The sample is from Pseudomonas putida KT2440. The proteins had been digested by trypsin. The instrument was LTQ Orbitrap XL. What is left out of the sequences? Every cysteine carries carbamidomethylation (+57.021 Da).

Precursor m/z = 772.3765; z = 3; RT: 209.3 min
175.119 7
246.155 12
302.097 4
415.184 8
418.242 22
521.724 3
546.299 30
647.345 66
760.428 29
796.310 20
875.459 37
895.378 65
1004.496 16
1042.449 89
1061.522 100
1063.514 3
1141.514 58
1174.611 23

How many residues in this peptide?
21 residues.

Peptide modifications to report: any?
None.

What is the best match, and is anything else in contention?
DIEDHDAVFVLGEDLTQTAAR
How sure: 99%

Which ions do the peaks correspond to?
175.119: y1, 246.155: y2, 302.097: internal GED, 415.184: internal LGED, 418.242: y4, 521.724: b9++, 546.299: y5, 647.345: y6, 760.428: y7, 796.310: b7, 875.459: y8, 895.378: b8, 1004.496: y9, 1042.449: b9, 1061.522: y10, 1141.514: b10, 1174.611: y11

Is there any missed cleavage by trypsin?
Zero missed sites.